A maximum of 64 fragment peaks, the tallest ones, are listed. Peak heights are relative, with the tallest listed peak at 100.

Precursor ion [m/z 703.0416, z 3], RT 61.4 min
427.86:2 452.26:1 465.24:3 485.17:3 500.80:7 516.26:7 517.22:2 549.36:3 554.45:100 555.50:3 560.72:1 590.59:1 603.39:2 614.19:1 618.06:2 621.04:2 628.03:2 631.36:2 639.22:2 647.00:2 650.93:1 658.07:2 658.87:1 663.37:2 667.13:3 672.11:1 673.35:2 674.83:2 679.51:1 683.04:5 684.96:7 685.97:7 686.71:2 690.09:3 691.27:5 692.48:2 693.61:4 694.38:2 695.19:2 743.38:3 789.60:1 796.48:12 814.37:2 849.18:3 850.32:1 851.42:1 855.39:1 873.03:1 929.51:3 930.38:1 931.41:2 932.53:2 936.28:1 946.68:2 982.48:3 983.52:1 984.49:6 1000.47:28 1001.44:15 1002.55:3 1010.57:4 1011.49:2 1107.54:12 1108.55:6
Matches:
* VM[Oxidation]VGLPTTGGAPPVAPVEEAAK (prob. 90%)
Modifications: oxidation on M2; Calculated mass: 2106.1031 Da; Precursor mass error: -0.1 ppm; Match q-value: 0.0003; Order taken from the database: V1-L5, P6-T8, P13-V14, P16-K22
Identified fragments: [(743.38, "y7"), (814.37, "y8"), (1010.57, "y10"), (1107.54, "y11"), (554.45, "y11^2"), (647.00, "y14^2"), (796.48, "y17^2"), (516.26, "b5"), (929.51, "b10"), (1000.47, "b11"), (500.80, "b11^2"), (549.36, "b12^2"), (683.04, "b15^2"), (982.48, "b11-H2O"), (517.22, "b5+i"), (930.38, "b10+i"), (983.52, "b11-H2O+i"), (1001.44, "b11+i"), (1011.49, "y10+i"), (1108.55, "y11+i")]

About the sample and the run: Proteolytic enzyme: trypsin. Precursors were fragmented using CID. Fragment tolerance: 0.5 m/z.